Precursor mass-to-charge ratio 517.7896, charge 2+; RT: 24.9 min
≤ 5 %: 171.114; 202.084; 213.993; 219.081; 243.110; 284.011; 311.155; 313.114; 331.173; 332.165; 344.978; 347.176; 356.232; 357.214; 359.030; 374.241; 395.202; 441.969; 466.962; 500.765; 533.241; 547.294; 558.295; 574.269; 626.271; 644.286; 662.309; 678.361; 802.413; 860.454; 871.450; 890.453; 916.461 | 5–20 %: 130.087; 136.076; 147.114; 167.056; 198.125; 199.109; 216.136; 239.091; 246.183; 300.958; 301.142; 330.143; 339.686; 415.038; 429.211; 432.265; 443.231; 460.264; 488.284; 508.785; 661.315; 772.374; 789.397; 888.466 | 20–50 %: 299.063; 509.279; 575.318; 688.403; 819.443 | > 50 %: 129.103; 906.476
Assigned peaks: 147.114 is y1 | 246.183 is y2 | 374.241 is y3 | 488.284 is y4 | 575.318 is y5 | 688.403 is y6 | 819.443 is y7 | 906.476 is y8 | 216.136 is b2 | 347.176 is b3 | 460.264 is b4 | 547.294 is b5 | 331.173 is b6(2+) | 789.397 is b7 | 395.202 is b7(2+) | 888.466 is b8 | 129.103 is y1-H2O | 130.087 is y1-NH3 | 356.232 is y3-H2O | 357.214 is y3-NH3 | 558.295 is y5-NH3 | 802.413 is y7-NH3 | 198.125 is b2-H2O | 199.109 is b2-NH3 | 443.231 is b4-NH3 | 772.374 is b7-NH3 | 432.265 is a4 | 508.785 is precursor-H2O(2+) | 509.279 is precursor-NH3(2+) | 202.084 is internal-SN | 219.081 is internal-SM | 243.110 is internal-NQ | 330.143 is internal-SNQ | 332.165 is internal-SMI | 429.211 is internal-SNQV
What it could be: {"KSMISNQVK": "99%"}
Mods: none | Calculated monoisotopic mass: 1033.5590 Da | Error: +5.4 ppm | Share of listed intensity explained: 78% | Bonds covered: 8 of 8 | Protein: Complexin-4 (CPLX4, Q7Z7G2)

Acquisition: Organism of origin: Homo sapiens. Fragmentation was done with HCD.